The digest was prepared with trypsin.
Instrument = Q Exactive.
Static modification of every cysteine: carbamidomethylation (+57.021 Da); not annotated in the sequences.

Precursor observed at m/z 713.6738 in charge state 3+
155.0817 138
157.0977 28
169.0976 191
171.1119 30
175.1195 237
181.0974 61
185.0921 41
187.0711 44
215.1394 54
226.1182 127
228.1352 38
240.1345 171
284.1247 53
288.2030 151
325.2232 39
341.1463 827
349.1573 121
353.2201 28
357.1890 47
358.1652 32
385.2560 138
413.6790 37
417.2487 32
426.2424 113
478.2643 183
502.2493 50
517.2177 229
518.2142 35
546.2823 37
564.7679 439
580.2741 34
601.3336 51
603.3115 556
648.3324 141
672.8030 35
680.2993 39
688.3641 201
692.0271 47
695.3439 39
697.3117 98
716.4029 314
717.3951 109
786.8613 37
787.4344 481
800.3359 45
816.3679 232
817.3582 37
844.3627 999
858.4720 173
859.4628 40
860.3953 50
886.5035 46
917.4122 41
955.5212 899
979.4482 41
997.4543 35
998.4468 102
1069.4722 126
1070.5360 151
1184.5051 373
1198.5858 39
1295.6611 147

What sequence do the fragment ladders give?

The neutral mass of the precursor (m/z 713.6738, 3+) is 2138.000 Da.

y series, read from the C-terminus, beginning at water plus a proton (19.018):
y1 175.1195: +156.1017 = R
y2 288.2030: +113.0835 = L/I
y3 417.2487: +129.0457 = E
y4 546.2823: +129.0336 = E
y5 603.3115: +57.0292 = G
y6 716.4029: +113.0914 = L/I
y7 787.4344: +71.0315 = A
y8 858.4720: +71.0376 = A
y9 955.5212: +97.0492 = P
y10 1070.5360: +115.0148 = D
y? 1295.6611: +225.1251 = a gap that fits P + Q (order open)
What remains between the final y ion and the whole peptide (MH+)? 843.35 = residues not identified by this step

Reading the b ions from the N-terminus, with a proton (1.007) as the start:
b? 357.1890: +356.1817 = residues not identified by this step
b? 517.2177: +160.0287 = C(+57.02)
b? 844.3627: +327.1450 = residues not identified by this step
b? 998.4468: +154.0841 = a gap that fits G + P (order open)
b? 1069.4722: +71.0254 = A
b? 1184.5051: +115.0329 = D

Partial sequence: [356.1817 Da]C[327.1450 Da][154.0841 Da]ADPAALGEELR. Leu and Ile weigh the same, so both are written L.

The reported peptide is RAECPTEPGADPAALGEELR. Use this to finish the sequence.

356.1817 = RAE (calculated 356.181)
327.1450 = PTE (calculated 327.143)
154.0841 = PG (calculated 154.074)
The peptide's calculated mass is 2138.006 Da.

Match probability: 99%
Ion assignments: 844.3627 (b7), 955.5212 (y9), 341.1463 (internal PGAD), 603.3115 (y5), 787.4344 (y7), 1184.5051 (b11), 716.4029 (y6), 175.1195 (y1), 816.3679 (a7), 517.2177 (b4), 169.0976 (internal PA), 478.2643 (y9++), 858.4720 (y8), 240.1345 (internal PAA), 1070.5360 (y10), 288.2030 (y2), 1295.6611 (y13), 648.3324 (y13++), 155.0817 (internal PG), 226.1182 (internal PGA), 1069.4722 (b10), 349.1573 (b6-H2O++), 998.4468 (b9), 697.3117 (b6-H2O), 284.1247 (internal EPG), 357.1890 (b3), 187.0711 (internal AD), 917.4122 (b18-H2O++), 546.2823 (y4), 413.6790 (b7-H2O++), 417.2487 (y3), 358.1652 (b6++), 171.1119 (internal LG), 353.2201 (internal PAAL)